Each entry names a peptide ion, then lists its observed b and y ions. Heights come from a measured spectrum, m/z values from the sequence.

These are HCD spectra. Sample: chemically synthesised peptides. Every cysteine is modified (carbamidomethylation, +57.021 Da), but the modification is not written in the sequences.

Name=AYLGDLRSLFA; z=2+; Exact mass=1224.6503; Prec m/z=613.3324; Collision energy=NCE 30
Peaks
- 235.108 <76> b2
- 237.123 <29> y2
- 348.192 <9> b3
- 496.282 <3> y9++
- 593.341 <9> y5
- 706.425 <42> y6
- 789.425 <11> b7
- 821.452 <15> y7
- 876.457 <6> b8
- 878.473 <100> y8
- 989.541 <26> b9
- 991.557 <78> y9

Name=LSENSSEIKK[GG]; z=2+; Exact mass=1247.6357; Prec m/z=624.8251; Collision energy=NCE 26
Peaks
- 201.123 <38> b2
- 261.156 <54> y1
- 330.166 <15> b3
- 389.251 <64> y2
- 444.209 <26> b4
- 460.246 <4> y7++
- 502.335 <46> y3
- 524.767 <61> y8++
- 531.241 <22> b5
- 568.283 <81> y9++
- 631.377 <39> y4
- 718.409 <93> y5
- 747.316 <14> b7
- 805.441 <90> y6
- 860.400 <16> b8
- 919.484 <100> y7
- 988.495 <12> b9
- 1048.527 <61> y8
- 1135.559 <49> y9

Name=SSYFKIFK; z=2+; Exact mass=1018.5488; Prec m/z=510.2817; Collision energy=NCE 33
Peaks
- 147.113 <54> y1
- 175.071 <34> b2
- 294.181 <51> y2
- 338.135 <13> b3
- 341.718 <4> y5++
- 407.265 <38> y3
- 423.250 <50> y6++
- 466.766 <37> y7++
- 485.203 <8> b4
- 535.360 <45> y4
- 613.298 <4> b5
- 682.429 <100> y5
- 726.382 <20> b6
- 845.492 <65> y6
- 873.451 <9> b7
- 932.524 <14> y7

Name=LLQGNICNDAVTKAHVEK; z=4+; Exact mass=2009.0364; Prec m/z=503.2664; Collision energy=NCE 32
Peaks
- 147.113 <33> y1
- 195.111 <3> y5+++
- 227.175 <30> b2
- 276.155 <22> y2
- 355.234 <12> b3
- 375.224 <16> y3
- 406.735 <20> y7++
- 412.255 <3> b4
- 456.269 <26> y8++
- 457.894 <12> y12+++
- 491.788 <34> y9++
- 495.589 <7> y13+++
- 512.283 <18> y4
- 526.298 <35> b5
- 549.301 <33> y10++
- 583.320 <26> y5
- 595.297 <3> y16+++
- 606.323 <83> y11++
- 639.382 <17> b6
- 686.338 <100> y12++
- 711.415 <14> y6
- 742.880 <12> y13++
- 799.901 <3> y14++
- 812.462 <47> y7
- 818.417 <2> b15++
- 828.412 <11> y15++
- 911.531 <17> y8
- 982.568 <7> y9
- 1097.595 <4> y10
- 1211.638 <2> y11

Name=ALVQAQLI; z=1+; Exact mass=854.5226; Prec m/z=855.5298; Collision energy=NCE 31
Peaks
- 132.102 <20> y1
- 185.128 <88> b2
- 245.186 <25> y2
- 284.197 <62> b3
- 373.245 <20> y3
- 412.255 <67> b4
- 444.282 <9> y4
- 483.293 <100> b5
- 572.340 <10> y5
- 611.351 <60> b6
- 724.435 <42> b7

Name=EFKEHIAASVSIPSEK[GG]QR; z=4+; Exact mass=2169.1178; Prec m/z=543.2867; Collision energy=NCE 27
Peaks
- 175.119 <2> y1
- 303.178 <4> y2
- 428.222 <1> b7++
- 429.725 <100> y6++
- 463.740 <2> b8++
- 486.267 <2> y7++
- 507.256 <5> b9++
- 529.783 <2> y8++
- 545.315 <8> y3
- 546.297 <2> y14+++
- 556.790 <4> b10++
- 579.317 <1> y9++
- 589.311 <1> y15+++
- 600.306 <21> b11++
- 656.848 <3> b12++
- 658.352 <1> y11++
- 671.315 <4> b5
- 674.358 <9> y4
- 693.870 <2> y12++
- 761.390 <19> y5
- 784.399 <1> b6
- 858.443 <55> y6
- 926.473 <2> b8
- 1013.505 <2> b9
- 1058.559 <1> y8
- 1199.605 <3> b11

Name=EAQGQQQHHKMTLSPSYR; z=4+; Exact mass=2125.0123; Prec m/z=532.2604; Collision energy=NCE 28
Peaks
- 175.119 <3> y1
- 201.087 <5> b2
- 261.637 <55> y4++
- 305.153 <9> y5++
- 338.182 <6> y2
- 425.214 <27> y3
- 477.739 <6> y8++
- 495.586 <2> y12+++
- 522.267 <95> y4
- 538.272 <5> y13+++
- 541.787 <3> y9++
- 580.958 <3> y14+++
- 586.781 <2> b10++
- 599.965 <100> y15+++
- 609.299 <27> y5
- 610.316 <14> y10++
- 642.651 <17> y16+++
- 651.307 <4> b17+++
- 666.331 <8> y17+++
- 678.846 <3> y11++
- 722.383 <6> y6
- 802.884 <2> b14++
- 806.904 <4> y13++
- 823.431 <6> y7
- 954.471 <5> y8

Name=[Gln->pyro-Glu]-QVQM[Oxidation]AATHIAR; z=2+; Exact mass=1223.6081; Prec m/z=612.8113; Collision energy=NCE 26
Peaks
- 175.119 <27> y1
- 211.108 <10> b2
- 246.156 <61> y2
- 339.166 <80> b3
- 359.240 <35> y3
- 443.732 <49> y8++
- 486.202 <86> b4
- 496.299 <63> y4
- 507.761 <51> y9++
- 557.239 <48> b5
- 597.347 <100> y5
- 628.276 <22> b6
- 668.384 <98> y6
- 729.324 <11> b7
- 739.421 <94> y7
- 866.383 <23> b8
- 886.456 <46> y8
- 979.467 <31> b9
- 1050.504 <18> b10

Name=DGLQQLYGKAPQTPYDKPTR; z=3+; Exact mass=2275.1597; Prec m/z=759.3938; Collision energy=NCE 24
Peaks
- 286.140 <20> b3
- 414.198 <20> b4
- 438.732 <40> y7++
- 489.256 <10> y8++
- 501.314 <20> y4
- 542.257 <20> b5
- 601.812 <50> y10++
- 637.330 <10> y11++
- 655.341 <20> b6
- 700.862 <20> b13++
- 701.378 <20> y12++
- 729.889 <50> y13++
- 811.420 <100> y14++
- 867.962 <60> y15++
- 876.457 <50> y7
- 931.992 <50> y16++
- 977.505 <10> y8
- 996.021 <20> y17++
- 1074.558 <30> b10